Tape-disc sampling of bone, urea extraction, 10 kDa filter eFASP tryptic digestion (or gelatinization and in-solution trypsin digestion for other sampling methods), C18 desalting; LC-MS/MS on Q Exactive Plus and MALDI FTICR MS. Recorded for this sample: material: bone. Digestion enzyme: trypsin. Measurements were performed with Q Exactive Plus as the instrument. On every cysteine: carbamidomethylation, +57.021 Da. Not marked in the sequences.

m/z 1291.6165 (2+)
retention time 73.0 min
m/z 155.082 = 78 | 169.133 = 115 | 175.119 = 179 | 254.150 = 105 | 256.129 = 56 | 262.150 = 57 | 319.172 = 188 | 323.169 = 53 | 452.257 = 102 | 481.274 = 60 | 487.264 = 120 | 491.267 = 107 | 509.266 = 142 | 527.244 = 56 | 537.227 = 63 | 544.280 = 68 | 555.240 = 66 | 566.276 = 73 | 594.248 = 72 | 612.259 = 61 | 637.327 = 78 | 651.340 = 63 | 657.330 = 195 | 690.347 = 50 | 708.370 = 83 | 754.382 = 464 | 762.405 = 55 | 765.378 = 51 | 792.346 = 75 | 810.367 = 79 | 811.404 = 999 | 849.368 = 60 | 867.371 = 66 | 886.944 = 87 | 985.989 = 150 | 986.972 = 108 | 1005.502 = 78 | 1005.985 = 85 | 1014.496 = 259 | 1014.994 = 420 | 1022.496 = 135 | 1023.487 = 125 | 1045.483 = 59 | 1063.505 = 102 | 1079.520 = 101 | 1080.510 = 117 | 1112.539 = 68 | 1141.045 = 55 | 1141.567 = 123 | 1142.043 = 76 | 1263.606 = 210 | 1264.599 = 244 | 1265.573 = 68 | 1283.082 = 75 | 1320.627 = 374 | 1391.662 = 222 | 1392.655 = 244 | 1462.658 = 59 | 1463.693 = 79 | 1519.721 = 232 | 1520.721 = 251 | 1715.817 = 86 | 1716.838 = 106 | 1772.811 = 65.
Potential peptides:
1. GEN[Deamidated]GPVGPTGPVGSAGPSGPNGPPGPAGSR: 0.80
2. other: 0.20
Observed mass: 2581.218 Da
Ion assignments:
1014.994	y24++ isotope
1014.496	y24++
1520.721	b18 isotope
1519.721	b18
319.172	y3
175.119	y1
985.989	y23++
487.264	y5
254.150	int GPV
1063.505	b12
886.944	y21++
1715.817	y20
1005.985	y24-NH3++
810.367	b9
1005.502	y24-H2O++
792.346	b9-H2O
1283.082	precursor-NH3++
594.248	b7-H2O
544.280	y6
1112.539	y26++
555.240	b6
867.371	b10
537.227	b6-H2O
612.259	b7
849.368	b10-H2O
1045.483	b12-H2O
262.150	y2
527.244	a6
256.129	int GPT
323.169	int PGPA